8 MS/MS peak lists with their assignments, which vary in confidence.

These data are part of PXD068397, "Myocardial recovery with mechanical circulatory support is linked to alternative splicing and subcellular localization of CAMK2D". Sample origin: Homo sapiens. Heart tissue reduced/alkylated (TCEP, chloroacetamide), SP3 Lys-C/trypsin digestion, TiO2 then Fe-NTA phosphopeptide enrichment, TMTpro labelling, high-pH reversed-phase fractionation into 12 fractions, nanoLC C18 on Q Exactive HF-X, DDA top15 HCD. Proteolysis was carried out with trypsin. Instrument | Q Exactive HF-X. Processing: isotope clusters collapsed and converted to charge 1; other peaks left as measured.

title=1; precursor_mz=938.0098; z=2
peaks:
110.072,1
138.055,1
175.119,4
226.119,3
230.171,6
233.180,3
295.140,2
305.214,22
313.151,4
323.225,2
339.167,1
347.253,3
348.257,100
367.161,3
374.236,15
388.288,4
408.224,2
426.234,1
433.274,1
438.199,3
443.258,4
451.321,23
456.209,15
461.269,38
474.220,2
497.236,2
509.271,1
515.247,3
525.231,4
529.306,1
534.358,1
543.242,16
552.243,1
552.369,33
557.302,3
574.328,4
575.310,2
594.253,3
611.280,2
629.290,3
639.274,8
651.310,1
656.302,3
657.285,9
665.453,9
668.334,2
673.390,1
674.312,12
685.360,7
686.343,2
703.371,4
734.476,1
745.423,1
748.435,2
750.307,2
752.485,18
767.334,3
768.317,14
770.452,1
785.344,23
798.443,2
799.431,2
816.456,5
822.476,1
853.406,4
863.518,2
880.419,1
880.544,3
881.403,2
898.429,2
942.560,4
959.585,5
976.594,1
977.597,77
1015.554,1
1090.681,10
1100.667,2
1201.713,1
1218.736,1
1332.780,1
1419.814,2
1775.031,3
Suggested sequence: [TMTpro]-C[Trioxidation]SNQLPQSITK[TMTpro]
How sure: probable
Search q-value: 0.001
Organism: Homo sapiens
Precursor neutral mass: 1874.005 Da
Assigned peaks: 226.119 PQ internal | 295.140 PQS-H2O internal | 305.214 tag ion | 313.151 PQS internal | 426.234 LPQS internal | 451.321 y(1) | 456.209 b(1) | 515.247 a(2) | 525.231 b(2)-H2O | 534.358 y(2)-H2O | 543.242 b(2) | 552.369 y(2) | 629.290 a(3) | 639.274 b(3)-H2O | 657.285 b(3) | 665.453 y(3) | 734.476 y(4)-H2O | 752.485 y(4) | 767.334 b(4)-H2O | 768.317 b(4)-NH3 | 785.344 b(4) | 863.518 y(5)-NH3 | 880.419 b(5)-H2O | 880.544 y(5) | 881.403 b(5)-NH3 | 898.429 b(5) | 959.585 y(6)-H2O | 977.597 y(6) | 1090.681 y(7) | 1201.713 y(8)-NH3 | 1218.736 y(8) | 1332.780 y(9) | 1419.814 y(10)

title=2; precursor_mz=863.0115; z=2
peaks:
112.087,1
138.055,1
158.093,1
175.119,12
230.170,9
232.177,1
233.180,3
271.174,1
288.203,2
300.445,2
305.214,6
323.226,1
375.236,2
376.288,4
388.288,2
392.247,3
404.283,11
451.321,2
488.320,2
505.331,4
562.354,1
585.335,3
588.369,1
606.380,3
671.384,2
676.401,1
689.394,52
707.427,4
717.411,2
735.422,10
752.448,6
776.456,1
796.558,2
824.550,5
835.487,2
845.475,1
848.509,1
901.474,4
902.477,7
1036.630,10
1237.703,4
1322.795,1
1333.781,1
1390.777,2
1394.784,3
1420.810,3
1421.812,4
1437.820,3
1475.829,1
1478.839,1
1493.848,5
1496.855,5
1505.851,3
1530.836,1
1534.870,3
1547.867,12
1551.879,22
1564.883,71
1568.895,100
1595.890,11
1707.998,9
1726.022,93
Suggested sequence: [TMTpro]-SK[TMTpro]PDSNLSLR
How sure: confident
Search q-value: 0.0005
Organism: Homo sapiens
Precursor neutral mass: 1724.008 Da
Specificity: one end was not made by the enzyme
Assigned peaks: 112.087 immonium R-NH3 | 158.093 y(1)-NH3 | 175.119 y(1) | 271.174 y(2)-NH3 | 288.203 y(2) | 305.214 tag ion | 375.236 y(3) | 392.247 b(1) | 488.320 y(4) | 585.335 y(5)-NH3 | 671.384 y(6)-H2O | 689.394 y(6) | 796.558 a(2) | 824.550 b(2) | 901.474 y(8) | 1036.630 b(4) | 1237.703 b(6) | 1333.781 y(9) | 1437.820 b(8)

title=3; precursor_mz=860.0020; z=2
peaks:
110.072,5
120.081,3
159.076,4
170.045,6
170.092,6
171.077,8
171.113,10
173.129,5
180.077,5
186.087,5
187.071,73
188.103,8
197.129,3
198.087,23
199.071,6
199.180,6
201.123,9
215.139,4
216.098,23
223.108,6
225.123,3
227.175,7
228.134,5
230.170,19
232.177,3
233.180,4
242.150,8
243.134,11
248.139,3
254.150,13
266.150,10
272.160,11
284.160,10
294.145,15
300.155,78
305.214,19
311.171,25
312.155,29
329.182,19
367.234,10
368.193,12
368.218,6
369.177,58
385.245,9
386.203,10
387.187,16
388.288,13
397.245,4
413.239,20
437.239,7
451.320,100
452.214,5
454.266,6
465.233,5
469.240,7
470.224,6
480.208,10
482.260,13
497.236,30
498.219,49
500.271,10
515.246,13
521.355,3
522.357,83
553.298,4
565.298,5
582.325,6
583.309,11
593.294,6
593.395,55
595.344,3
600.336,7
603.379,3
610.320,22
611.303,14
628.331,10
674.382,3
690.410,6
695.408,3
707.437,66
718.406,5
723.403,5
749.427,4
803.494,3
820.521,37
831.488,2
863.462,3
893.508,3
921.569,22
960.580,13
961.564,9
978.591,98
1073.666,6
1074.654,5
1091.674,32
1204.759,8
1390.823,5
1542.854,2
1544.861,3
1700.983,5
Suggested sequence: QSLGELIGTLNAAK[TMTpro]
How sure: confident
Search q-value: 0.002
Organism: Homo sapiens
Precursor neutral mass: 1717.989 Da
Assigned peaks: 159.076 GT internal | 171.113 LG internal | 173.129 SL-CO internal | 186.087 NA internal | 187.071 GE internal | 188.103 a(2) | 197.129 TL-H2O internal | 198.087 b(2)-H2O | 199.071 b(2)-NH3 | 199.180 LI-CO internal | 201.123 SL internal | 215.139 TL internal | 216.098 b(2) | 225.123 EL-H2O internal | 227.175 LI internal | 228.134 LN internal | 243.134 EL internal | 254.150 IGT-H2O internal | 272.160 IGT internal | 300.155 LGE internal | 305.214 tag ion | 311.171 b(3)-H2O | 312.155 b(3)-NH3 | 329.182 b(3) | 368.193 b(4)-H2O | 369.177 b(4)-NH3 | 385.245 LIGT internal | 386.203 b(4) | 387.187 SLGE internal | 413.239 LGEL internal | 451.320 y(1) | 497.236 b(5)-H2O | 498.219 b(5)-NH3 | 515.246 b(5) | 522.357 y(2) | 593.395 y(3) | 600.336 a(6) | 610.320 b(6)-H2O | 611.303 b(6)-NH3 | 628.331 b(6) | 690.410 y(4)-NH3 | 707.437 y(4) | 723.403 b(7)-H2O | 803.494 y(5)-NH3 | 820.521 y(5) | 921.569 y(6) | 960.580 y(7)-H2O | 961.564 y(7)-NH3 | 978.591 y(7) | 1073.666 y(8)-H2O | 1074.654 y(8)-NH3 | 1091.674 y(8) | 1204.759 y(9) | 1390.823 y(11)

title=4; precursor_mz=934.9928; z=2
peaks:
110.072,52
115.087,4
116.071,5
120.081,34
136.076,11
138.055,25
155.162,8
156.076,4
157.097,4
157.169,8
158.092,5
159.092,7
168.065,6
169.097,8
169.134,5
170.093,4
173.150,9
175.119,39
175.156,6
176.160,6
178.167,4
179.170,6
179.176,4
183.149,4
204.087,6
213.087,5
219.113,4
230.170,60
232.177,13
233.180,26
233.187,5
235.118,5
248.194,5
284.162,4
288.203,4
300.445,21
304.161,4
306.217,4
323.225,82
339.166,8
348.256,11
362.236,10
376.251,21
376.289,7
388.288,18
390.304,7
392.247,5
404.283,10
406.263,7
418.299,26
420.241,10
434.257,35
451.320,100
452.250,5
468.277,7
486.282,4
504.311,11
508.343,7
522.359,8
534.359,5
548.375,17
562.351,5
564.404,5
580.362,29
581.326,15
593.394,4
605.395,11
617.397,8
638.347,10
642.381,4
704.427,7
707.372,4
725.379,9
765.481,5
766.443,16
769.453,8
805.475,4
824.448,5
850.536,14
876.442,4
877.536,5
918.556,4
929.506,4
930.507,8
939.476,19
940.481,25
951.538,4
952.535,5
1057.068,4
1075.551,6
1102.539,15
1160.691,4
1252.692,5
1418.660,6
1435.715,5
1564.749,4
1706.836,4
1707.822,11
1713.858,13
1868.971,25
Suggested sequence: [TMTpro]-EFGSVDYWEK[TMTpro] picked at isotope +1
How sure: confident
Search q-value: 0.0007
Organism: Homo sapiens
Precursor neutral mass: 1867.971 Da (M+1 peak)
Assigned peaks: 120.081 immonium F | 136.076 immonium Y | 159.092 immonium W | 406.263 a(1) | 434.257 b(1) | 451.320 y(1) | 562.351 y(2)-H2O | 580.362 y(2) | 581.326 b(2) | 638.347 b(3) | 707.372 b(4)-H2O | 725.379 b(4) | 766.443 y(3) | 824.448 b(5) | 929.506 y(4) | 930.507 y(4)+i | 939.476 b(6) | 940.481 b(6)+i | 1102.539 b(7)

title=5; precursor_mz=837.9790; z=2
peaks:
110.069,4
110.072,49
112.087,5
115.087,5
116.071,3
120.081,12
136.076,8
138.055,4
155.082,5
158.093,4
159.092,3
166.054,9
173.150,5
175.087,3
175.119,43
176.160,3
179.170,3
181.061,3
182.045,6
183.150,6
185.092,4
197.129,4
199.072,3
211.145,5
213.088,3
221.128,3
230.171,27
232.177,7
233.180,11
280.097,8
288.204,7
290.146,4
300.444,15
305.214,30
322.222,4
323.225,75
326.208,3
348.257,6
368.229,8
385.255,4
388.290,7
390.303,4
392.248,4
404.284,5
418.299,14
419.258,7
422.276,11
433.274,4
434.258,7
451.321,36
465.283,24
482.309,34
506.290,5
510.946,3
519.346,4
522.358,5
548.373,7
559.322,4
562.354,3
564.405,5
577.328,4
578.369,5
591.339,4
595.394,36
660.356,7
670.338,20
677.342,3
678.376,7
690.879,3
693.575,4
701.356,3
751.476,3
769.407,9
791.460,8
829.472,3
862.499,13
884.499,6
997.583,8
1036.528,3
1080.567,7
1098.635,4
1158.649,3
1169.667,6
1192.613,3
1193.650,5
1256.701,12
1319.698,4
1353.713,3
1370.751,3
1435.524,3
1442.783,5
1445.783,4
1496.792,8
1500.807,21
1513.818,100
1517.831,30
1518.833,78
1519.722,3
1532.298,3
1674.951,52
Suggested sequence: [TMTpro]-NSATLAW[Dioxidation]LPPLR
How sure: probable
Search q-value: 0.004
Organism: Homo sapiens
Precursor neutral mass: 1673.943 Da
Assigned peaks: 112.087 immonium R-NH3 | 158.093 y(1)-NH3 | 159.092 immonium W | 175.119 y(1) | 288.204 y(2) | 305.214 tag ion | 368.229 y(3)-NH3 | 385.255 y(3) | 419.258 b(1) | 465.283 y(4)-NH3 | 482.309 y(4) | 506.290 b(2) | 559.322 b(3)-H2O | 577.328 b(3) | 578.369 y(5)-NH3 | 595.394 y(5) | 678.376 b(4) | 791.460 b(5) | 829.472 parent-NH3^2 | 862.499 b(6) | 884.499 y(7) | 997.583 y(8) | 1080.567 b(7) | 1098.635 y(9) | 1169.667 y(10) | 1193.650 b(8) | 1256.701 y(11) | 1674.951 parent

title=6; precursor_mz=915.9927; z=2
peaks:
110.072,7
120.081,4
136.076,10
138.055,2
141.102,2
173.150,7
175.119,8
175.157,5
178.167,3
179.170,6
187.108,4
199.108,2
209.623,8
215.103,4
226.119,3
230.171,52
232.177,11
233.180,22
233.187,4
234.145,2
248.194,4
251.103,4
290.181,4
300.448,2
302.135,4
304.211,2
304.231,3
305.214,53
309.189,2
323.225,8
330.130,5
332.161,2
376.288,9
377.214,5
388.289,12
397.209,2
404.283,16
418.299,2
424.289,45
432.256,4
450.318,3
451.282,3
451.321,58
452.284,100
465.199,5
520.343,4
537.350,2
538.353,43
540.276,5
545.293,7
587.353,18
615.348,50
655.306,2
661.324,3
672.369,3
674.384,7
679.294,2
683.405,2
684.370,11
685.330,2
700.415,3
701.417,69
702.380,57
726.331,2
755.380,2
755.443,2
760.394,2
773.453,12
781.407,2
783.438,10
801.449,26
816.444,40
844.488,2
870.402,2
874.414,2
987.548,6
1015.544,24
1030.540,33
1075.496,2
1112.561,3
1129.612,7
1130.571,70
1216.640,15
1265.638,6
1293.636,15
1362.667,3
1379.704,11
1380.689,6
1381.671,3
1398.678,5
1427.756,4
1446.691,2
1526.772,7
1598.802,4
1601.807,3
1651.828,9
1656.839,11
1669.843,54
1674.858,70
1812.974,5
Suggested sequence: [TMTpro]-FYSVN[Deamidated]VDYSK[TMTpro]
How sure: probable
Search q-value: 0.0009
Organism: Homo sapiens
Precursor neutral mass: 1829.971 Da
Assigned peaks: 120.081 immonium F | 136.076 immonium Y | 187.108 SV internal | 215.103 VN[Deamidated] internal | 251.103 YS internal | 302.135 SVN[Deamidated] internal | 305.214 tag ion | 330.130 N[Deamidated]VD internal | 424.289 a(1) | 451.321 y(1) | 452.284 b(1) | 465.199 YSVN[Deamidated] internal | 520.343 y(2)-H2O | 538.353 y(2) | 587.353 a(2) | 615.348 b(2) | 674.384 a(3) | 683.405 y(3)-H2O | 684.370 b(3)-H2O | 701.417 y(3) | 702.380 b(3) | 773.453 a(4) | 783.438 b(4)-H2O | 801.449 b(4) | 816.444 y(4) | 987.548 a(6) | 1015.544 b(6) | 1030.540 y(6) | 1112.561 b(7)-H2O | 1129.612 y(7) | 1130.571 b(7) | 1216.640 y(8) | 1265.638 a(8) | 1293.636 b(8) | 1362.667 b(9)-H2O | 1379.704 y(9)

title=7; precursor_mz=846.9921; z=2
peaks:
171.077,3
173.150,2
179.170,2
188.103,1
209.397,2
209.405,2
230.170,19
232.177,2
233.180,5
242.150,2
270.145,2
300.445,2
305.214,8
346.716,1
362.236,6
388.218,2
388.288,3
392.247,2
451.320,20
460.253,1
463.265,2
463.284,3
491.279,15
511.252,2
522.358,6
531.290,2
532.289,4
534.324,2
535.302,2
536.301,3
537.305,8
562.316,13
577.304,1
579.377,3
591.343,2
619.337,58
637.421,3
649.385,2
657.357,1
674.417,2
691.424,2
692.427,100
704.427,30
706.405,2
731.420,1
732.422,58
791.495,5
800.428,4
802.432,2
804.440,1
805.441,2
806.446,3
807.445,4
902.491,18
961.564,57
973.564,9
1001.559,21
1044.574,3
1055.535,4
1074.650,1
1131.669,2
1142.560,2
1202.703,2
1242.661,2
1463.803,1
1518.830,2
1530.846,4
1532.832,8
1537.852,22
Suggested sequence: [TMTpro]-GEAGIP[Oxidation]GVP[Oxidation]GAK[TMTpro]
How sure: likely
Precursor neutral mass: 1691.970 Da
Assigned peaks: 171.077 P[Oxidation]G internal | 242.150 AGI internal | 270.145 P[Oxidation]GV internal | 305.214 tag ion | 362.236 b(1) | 451.320 y(1) | 463.284 a(2) | 491.279 b(2) | 511.252 P[Oxidation]GVP[Oxidation]GA internal | 522.358 y(2) | 534.324 a(3) | 562.316 b(3) | 579.377 y(3) | 591.343 a(4) | 619.337 b(4) | 674.417 y(4)-H2O | 692.427 y(4) | 704.427 a(5) | 732.422 b(5) | 791.495 y(5) | 902.491 b(7) | 961.564 y(7) | 973.564 a(8) | 1001.559 b(8) | 1074.650 y(8) | 1131.669 y(9) | 1202.703 y(10) | 1242.661 b(11)

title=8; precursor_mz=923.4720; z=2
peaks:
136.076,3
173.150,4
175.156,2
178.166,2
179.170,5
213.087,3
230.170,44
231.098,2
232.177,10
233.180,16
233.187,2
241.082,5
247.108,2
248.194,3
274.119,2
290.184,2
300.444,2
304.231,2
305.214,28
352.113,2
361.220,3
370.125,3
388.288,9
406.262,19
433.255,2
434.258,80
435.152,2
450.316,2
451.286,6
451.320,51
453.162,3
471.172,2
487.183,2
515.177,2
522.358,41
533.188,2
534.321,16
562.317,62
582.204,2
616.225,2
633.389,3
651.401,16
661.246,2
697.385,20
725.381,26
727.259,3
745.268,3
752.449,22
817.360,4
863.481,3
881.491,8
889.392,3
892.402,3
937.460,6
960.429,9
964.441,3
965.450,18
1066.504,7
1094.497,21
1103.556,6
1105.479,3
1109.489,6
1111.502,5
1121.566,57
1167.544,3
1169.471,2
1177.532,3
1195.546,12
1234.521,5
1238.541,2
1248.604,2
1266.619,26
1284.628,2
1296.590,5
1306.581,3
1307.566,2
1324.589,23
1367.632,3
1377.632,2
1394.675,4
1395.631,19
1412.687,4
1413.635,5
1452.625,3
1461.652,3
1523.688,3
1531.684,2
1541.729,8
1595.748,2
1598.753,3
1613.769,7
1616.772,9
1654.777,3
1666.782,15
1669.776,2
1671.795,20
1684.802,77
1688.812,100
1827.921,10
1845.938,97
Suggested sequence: [TMTpro]-EQYE[Dehydrated]EETEAK[TMTpro]
How sure: possible
Not ruled out: [TMTpro]-EQYEE[Dehydrated]ETEAK[TMTpro], possible
These differ only in where the modification sits.
Precursor neutral mass: 1844.929 Da
Assigned peaks (best match): 136.076 immonium Y | 213.087 E[Dehydrated]E-CO internal | 231.098 ET internal | 241.082 E[Dehydrated]E internal | 305.214 tag ion | 352.113 E[Dehydrated]EE-H2O internal | 370.125 E[Dehydrated]EE internal | 406.262 a(1) | 434.258 b(1) | 451.320 y(1) | 471.172 E[Dehydrated]EET internal | 522.358 y(2) | 533.188 YE[Dehydrated]EE internal | 534.321 a(2) | 562.317 b(2) | 633.389 y(3)-H2O | 651.401 y(3) | 697.385 a(3) | 725.381 b(3) | 752.449 y(4) | 863.481 y(5)-H2O | 881.491 y(5) | 937.460 a(5) | 965.450 b(5) | 1066.504 a(6) | 1094.497 b(6) | 1103.556 y(7)-H2O | 1121.566 y(7) | 1167.544 a(7) | 1177.532 b(7)-H2O | 1195.546 b(7) | 1266.619 y(8)-H2O | 1284.628 y(8) | 1296.590 a(8) | 1306.581 b(8)-H2O | 1307.566 b(8)-NH3 | 1324.589 b(8) | 1367.632 a(9) | 1394.675 y(9)-H2O | 1395.631 b(9) | 1412.687 y(9) | 1845.938 parent